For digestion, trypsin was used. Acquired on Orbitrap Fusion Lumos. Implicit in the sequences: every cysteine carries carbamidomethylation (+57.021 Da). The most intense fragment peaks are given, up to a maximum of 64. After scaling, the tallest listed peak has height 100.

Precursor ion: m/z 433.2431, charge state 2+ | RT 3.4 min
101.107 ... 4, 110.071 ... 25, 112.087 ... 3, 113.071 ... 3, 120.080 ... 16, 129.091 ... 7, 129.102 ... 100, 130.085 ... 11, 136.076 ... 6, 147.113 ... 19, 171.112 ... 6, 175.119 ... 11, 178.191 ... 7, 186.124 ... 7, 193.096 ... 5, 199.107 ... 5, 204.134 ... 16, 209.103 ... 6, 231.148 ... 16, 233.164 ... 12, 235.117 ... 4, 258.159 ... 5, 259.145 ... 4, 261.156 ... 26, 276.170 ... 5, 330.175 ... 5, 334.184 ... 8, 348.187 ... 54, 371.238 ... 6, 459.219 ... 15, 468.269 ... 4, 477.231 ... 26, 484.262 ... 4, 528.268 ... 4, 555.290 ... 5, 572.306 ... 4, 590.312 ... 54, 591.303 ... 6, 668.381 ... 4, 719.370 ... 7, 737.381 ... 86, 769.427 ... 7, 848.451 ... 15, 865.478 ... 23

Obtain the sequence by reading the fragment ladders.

Since the precursor at m/z 433.2431 has charge 2+, its neutral mass is 864.472 Da.

Start at 19.018 (water plus a proton) and follow the y series from the C-terminus:
y1 147.113: +128.095 = K
y2 204.134: +57.021 = G
y3 261.156: +57.022 = G
y4 348.187: +87.031 = S
y5 477.231: +129.044 = E
y6 590.312: +113.081 = L/I
y7 737.381: +147.069 = F
Delta mass, final y ion to intact peptide (MH+): 128.10 = K

The b series is read from the N-terminus and starts from a proton (1.007):
b2 276.170: +275.163 = a gap, perhaps F + K
b? 719.370: +443.200 = a stretch that the mass alone does not identify
Whole peptide (MH+, less water) minus the last b ion: 128.10 = K

The matched peptide is KFLESGGK, calculated mass 864.471 Da. The masses do not tell L from I, so that choice is not read from the ladders.

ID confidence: 0.99
Explained peaks:
mz,ion
147.113,y1+
204.134,y2+
261.156,y3+
348.187,y4+
477.231,y5+
590.312,y6+
737.381,y7+
276.170,b2+
719.370,b7+
129.102,y1-H2O+
130.085,y1-NH3+
186.124,y2-H2O+
330.175,y4-H2O+
459.219,y5-H2O+
572.306,y6-H2O+
258.159,b2-H2O+
259.145,b2-NH3+
101.107,a1+
865.478,precursor+
120.080,imm F